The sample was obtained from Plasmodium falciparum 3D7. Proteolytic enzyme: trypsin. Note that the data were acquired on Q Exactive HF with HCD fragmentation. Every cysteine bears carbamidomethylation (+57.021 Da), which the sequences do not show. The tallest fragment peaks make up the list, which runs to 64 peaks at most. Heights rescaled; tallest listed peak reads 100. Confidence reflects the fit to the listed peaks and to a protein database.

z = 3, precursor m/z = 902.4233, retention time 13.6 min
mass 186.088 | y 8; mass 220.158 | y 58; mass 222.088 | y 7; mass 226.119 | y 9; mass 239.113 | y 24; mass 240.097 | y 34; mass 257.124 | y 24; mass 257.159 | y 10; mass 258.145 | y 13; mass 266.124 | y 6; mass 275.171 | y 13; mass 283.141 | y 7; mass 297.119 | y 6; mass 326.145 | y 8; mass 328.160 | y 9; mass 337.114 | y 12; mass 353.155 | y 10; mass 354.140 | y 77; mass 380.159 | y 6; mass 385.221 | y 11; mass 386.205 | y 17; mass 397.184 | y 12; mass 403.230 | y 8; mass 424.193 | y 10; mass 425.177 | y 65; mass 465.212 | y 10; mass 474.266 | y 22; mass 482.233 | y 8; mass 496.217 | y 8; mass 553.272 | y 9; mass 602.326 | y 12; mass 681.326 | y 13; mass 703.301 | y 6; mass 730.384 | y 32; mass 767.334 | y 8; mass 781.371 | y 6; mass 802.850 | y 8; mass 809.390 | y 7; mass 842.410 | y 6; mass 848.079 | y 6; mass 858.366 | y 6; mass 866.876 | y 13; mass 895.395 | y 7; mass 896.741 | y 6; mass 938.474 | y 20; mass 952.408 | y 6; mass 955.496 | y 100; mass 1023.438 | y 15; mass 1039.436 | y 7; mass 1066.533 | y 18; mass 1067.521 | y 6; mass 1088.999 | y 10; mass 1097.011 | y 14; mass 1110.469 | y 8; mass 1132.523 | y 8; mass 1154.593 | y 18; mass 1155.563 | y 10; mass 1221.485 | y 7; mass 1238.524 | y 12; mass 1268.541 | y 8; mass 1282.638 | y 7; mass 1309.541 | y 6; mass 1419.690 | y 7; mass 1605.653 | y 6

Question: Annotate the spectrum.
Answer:
| m/z | ion |
|---|---|
| 186.09 | NA internal |
| 226.12 | QP internal |
| 239.11 | b2-H2O |
| 240.10 | b2-NH3 |
| 257.12 | b2 |
| 257.16 | y2-H2O |
| 258.15 | y2-NH3 |
| 266.12 | HQ internal |
| 275.17 | y2 |
| 283.14 | PQG internal |
| 328.16 | QAQ internal |
| 353.16 | b3-H2O |
| 354.14 | b3-NH3 |
| 385.22 | y3-H2O |
| 386.21 | y3-NH3 |
| 403.23 | y3 |
| 424.19 | b4-H2O |
| 425.18 | b4-NH3 |
| 474.27 | y4 |
| 482.23 | PQGAQ internal |
| 496.22 | b5-NH3 |
| 553.27 | PQGAQA internal |
| 602.33 | y5 |
| 703.30 | b13-H2O^2 |
| 730.38 | y7 |
| 767.33 | b14-H2O^2 |
| 802.85 | b15-H2O^2 |
| 866.88 | b16-H2O^2 |
| 895.40 | b9-H2O |
| 896.74 | prec-NH3^3 |
| 938.47 | y9-NH3 |
| 955.50 | y9 |
| 1066.53 | y10-NH3 |
| 1097.01 | y20^2 |
| 1132.52 | y21^2 |
| 1154.59 | y11 |
| 1268.54 | b12-H2O |
| 1282.64 | y12 |
| 1419.69 | y13 |

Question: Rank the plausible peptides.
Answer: QQNAASQANQMNHQAQPQGAQAQQK
Conf.: 99%
Runners-up: none close

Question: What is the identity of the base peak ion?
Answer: The ion y9 gives the peak at m/z 955.496; it corresponds to the last 9 residues (PQGAQAQQK), charge 1+.

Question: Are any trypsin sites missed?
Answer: Zero.